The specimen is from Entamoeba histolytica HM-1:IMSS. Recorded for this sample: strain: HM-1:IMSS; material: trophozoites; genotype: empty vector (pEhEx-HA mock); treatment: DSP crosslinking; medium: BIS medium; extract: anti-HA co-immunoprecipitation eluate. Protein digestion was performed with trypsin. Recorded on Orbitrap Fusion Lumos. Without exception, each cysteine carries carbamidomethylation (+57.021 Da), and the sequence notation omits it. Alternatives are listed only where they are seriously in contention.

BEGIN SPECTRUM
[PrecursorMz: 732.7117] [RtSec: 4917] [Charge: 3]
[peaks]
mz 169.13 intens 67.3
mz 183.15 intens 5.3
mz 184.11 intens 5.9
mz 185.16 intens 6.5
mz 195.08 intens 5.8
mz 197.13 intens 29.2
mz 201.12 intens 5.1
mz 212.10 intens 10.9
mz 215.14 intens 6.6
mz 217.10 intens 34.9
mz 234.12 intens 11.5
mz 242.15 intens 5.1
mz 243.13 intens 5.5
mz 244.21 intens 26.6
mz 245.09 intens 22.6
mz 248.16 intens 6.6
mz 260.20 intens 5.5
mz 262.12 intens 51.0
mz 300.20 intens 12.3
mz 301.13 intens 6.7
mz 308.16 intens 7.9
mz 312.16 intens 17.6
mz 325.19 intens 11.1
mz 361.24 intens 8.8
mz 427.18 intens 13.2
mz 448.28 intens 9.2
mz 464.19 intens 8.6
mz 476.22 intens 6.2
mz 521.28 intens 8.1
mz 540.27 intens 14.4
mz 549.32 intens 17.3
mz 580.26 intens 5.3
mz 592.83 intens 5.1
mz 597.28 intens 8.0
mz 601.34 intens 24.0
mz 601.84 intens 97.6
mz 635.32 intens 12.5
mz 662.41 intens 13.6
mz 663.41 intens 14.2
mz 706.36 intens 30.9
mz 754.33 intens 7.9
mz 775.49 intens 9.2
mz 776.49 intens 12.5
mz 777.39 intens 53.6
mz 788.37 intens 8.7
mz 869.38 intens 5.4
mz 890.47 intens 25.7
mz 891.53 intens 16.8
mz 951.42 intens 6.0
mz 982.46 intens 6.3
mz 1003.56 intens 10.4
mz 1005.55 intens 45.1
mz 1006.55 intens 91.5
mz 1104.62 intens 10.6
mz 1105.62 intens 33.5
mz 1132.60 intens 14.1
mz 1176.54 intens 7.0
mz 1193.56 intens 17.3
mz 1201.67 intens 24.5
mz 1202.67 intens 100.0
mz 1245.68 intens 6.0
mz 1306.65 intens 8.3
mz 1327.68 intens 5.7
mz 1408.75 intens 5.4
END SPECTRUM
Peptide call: NPLYYHYIELLAANCLTK
Assignment confidence: 0.99
Modified residues: only the fixed ones | Molecular formula: C102H154N24O28S | Calculated mass: 2195.1085 Da | Mass error: +2.2 ppm | Bonds covered: 13 of 17 | From protein: ATP/GTP-binding protein, putative (EHI_008100, C4LYE5) | Residues: 191-208 | Residues the ladder does not order: N1-P2, Y4-H6, T17-K18
Identified fragments: 184.11 a2, 195.08 b2-NH3, 212.10 b2, 248.16 y2, 308.16 b3-NH3, 325.19 b3, 361.24 y3, 464.19 int. YYH, 476.22 b7 2+, 521.28 y4, 597.28 b9 2+, 635.32 y5, 706.36 y6, 777.39 y7, 788.37 b6, 890.47 y8, 1003.56 y9, 1132.60 y10, 1176.54 b9-NH3, 1193.56 b9, 1245.68 y11, 1306.65 b10, 1408.75 y12
Probably mixed in: FNPVDDLLTSTLK, charge 2, m/z 731.89; its peaks: 260.20 y2, 262.12 b2, 448.28 y4, 549.32 y5, 662.41 y6, 775.49 y7, 1005.55 y9, 1104.62 y10, 1201.67 y11